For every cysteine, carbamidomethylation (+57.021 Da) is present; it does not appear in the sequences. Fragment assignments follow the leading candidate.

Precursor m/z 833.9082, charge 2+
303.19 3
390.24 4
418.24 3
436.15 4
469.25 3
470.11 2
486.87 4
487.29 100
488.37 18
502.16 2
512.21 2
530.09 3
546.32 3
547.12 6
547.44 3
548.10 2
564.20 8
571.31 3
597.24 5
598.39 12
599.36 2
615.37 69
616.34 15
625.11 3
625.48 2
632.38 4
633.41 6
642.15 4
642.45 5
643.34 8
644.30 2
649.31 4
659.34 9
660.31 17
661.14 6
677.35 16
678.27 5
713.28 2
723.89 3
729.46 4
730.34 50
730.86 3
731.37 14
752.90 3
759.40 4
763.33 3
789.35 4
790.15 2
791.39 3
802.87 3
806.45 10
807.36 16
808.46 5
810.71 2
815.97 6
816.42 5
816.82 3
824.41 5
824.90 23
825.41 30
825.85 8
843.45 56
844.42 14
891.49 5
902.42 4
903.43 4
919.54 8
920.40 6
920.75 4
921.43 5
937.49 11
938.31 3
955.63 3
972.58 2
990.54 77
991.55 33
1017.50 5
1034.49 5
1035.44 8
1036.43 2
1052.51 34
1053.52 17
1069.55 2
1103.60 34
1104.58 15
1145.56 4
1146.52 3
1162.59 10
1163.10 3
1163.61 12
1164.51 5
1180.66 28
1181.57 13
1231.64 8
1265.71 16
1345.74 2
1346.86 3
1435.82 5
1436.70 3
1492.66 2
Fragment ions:
m/z 303.19: y_3
m/z 390.24: y_4
m/z 418.24: b_4-H2O
m/z 436.15: b_4
m/z 469.25: y_5-H2O
m/z 487.29: y_5
m/z 488.37: y_5 13C
m/z 546.32: b_5-H2O
m/z 564.20: b_5
m/z 598.39: y_6-NH3
m/z 599.36: y_6-NH3 13C
m/z 615.37: y_6
m/z 616.34: y_6 13C
m/z 649.31: a_6
m/z 659.34: b_6-H2O
m/z 660.31: b_6-NH3
m/z 661.14: b_6-NH3 13C
m/z 677.35: b_6
m/z 678.27: b_6 13C
m/z 723.89: y_13²⁺
m/z 730.34: y_7
m/z 806.45: b_7-H2O
m/z 807.36: b_7-NH3
m/z 808.46: b_7-NH3 13C
m/z 824.41: b_7
m/z 824.90: parent-H2O²⁺
m/z 843.45: y_8
m/z 844.42: y_8 13C
m/z 919.54: b_8-H2O
m/z 937.49: b_8
m/z 938.31: b_8 13C
m/z 972.58: y_9-H2O
m/z 990.54: y_9
m/z 991.55: y_9 13C
m/z 1034.49: b_9-H2O
m/z 1035.44: b_9-NH3
m/z 1036.43: b_9-NH3 13C
m/z 1052.51: b_9
m/z 1053.52: b_9 13C
m/z 1103.60: y_10
m/z 1104.58: y_10 13C
m/z 1162.59: b_10-H2O
m/z 1163.61: b_10-NH3
m/z 1164.51: b_10-NH3 13C
m/z 1180.66: b_10
m/z 1181.57: b_10 13C
m/z 1231.64: y_11
m/z 1345.74: y_12
m/z 1435.82: b_13
m/z 1436.70: b_13 13C
m/z 1492.66: b_14
Potential peptides:
1. YGTNQLFLDQPSAGR, 99%
Elemental formula: C73H111N21O24; Mass error: -5.5 ppm; Intensity explained: 78%; Bond coverage: 13 of 14; Protein: Uncharacterized protein (AB1Y20_020110, A0AB34JU89); Location: 147-161; Taxon: Prymnesium parvum; Precursor neutral mass: 1665.802 Da; Residues whose order the peaks leave open: Y1-G2

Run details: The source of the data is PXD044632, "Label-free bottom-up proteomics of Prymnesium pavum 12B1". Biological source: Prymnesium parvum. Sample details: strain: 12B1; material: lyophilized cell pellet; extract: tryptic peptides (urea/SDS lysate). The protease used was trypsin. The fragmentation method was CID, and the measurements were made on Orbitrap Fusion. Expect fragment mass errors of up to 0.5 m/z.